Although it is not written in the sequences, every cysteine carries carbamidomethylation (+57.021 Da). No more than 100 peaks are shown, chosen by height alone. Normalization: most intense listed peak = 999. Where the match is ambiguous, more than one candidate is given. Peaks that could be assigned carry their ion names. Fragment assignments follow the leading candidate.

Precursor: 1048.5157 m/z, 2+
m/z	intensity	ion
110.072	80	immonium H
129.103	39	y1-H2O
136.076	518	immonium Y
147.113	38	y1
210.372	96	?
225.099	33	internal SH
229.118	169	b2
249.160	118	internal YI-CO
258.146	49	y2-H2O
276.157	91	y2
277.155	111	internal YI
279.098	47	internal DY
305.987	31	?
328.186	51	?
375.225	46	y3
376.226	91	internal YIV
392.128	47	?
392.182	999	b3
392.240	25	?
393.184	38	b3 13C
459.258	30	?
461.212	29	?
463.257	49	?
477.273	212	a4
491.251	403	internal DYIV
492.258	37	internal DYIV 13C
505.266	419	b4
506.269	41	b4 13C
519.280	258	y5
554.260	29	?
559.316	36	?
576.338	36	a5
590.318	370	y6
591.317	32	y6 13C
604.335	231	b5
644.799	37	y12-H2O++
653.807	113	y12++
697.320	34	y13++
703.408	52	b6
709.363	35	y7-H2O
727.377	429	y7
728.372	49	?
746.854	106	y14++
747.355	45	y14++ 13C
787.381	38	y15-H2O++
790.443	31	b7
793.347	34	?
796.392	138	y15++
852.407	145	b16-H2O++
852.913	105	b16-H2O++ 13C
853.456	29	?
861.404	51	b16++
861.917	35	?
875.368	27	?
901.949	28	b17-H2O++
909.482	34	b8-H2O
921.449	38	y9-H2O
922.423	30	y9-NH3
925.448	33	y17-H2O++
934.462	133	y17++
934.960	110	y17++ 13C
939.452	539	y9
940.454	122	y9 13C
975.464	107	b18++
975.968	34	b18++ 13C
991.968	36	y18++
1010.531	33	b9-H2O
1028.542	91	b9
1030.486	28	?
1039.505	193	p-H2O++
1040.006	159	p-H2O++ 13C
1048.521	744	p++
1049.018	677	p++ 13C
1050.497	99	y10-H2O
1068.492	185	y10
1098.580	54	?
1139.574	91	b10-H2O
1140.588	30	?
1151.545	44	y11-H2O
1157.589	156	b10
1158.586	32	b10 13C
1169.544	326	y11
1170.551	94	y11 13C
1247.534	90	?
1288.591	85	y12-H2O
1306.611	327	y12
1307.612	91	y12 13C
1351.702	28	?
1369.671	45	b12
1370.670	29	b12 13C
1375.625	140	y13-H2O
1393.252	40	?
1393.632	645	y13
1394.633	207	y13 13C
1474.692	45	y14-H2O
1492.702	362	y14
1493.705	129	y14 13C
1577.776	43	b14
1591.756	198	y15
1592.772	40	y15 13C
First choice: IDYIVVSHTEPDHAGSVEK (prob. 99%)
Calculated mass: 2095.0222 Da
Error: -2.6 ppm
Share of listed intensity explained: 93%
Bonds covered: 16 of 18
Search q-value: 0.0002

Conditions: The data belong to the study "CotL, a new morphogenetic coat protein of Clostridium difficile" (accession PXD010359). Material from Clostridioides difficile 630 was analysed. Conditions of this sample: strain: 630; material: spores; extract: total spore proteins, urea 8 M. Protein digestion was performed with trypsin. Acquisition details: instrument Q Exactive HF, fragmentation HCD.